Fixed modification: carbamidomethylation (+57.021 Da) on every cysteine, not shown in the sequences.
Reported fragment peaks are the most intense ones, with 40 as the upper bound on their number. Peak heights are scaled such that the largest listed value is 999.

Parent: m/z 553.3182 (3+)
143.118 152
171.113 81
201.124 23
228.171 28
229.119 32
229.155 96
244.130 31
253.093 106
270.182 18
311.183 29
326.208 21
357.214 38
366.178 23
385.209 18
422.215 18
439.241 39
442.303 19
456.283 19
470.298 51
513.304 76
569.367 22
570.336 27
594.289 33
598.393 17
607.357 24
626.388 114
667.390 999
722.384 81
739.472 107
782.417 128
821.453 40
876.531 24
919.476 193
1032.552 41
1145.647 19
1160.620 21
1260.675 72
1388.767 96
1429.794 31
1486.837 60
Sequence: GLVKDIIHDPGRGAPL (99%)
Modified residues: none; Calculated monoisotopic mass: 1656.9311 Da; Bonds covered: 11 of 15; Organism: Caenorhabditis elegans; Cleavage: one end was not made by the enzyme; Residues the ladder does not order: G1-L2, G11-R12, G13-A14, P15-L16
Fragment assignments:
a2 143.118
b2 171.113
internal-DI-CO 201.124
internal-VK 228.171
internal-DI 229.119
y2 229.155
internal-KD 244.130
internal-HD 253.093
b3 270.182
internal-PGR 311.183
y4 357.214
internal-IHD 366.178
internal-PGRGA 439.241
internal-LVKD 456.283
internal-KDII 470.298
b5 513.304
y6 570.336
a6 598.393
b6 626.388
y7 667.390
b7 739.472
y8 782.417
b8 876.531
y9 919.476
y10 1032.552
y12 1260.675
y13 1388.767
b14 1429.794

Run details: Source species: Caenorhabditis elegans. Sample conditions: strain: syp-4::ha(ie29); gfp::cosa-1(meIs8); genotype: HA-tagged SYP-4, GFP-tagged COSA-1; material: meiotic nuclei from germline; time: young adult (48 hours after L1); medium: peptone-enriched nematode growth medium with E. coli OP50; treatment: bait: anti-HA antibody (SYP-4::HA); extract: anti-HA immunoprecipitation, in-gel digestion. Enzymatic digestion was performed using chymotrypsin.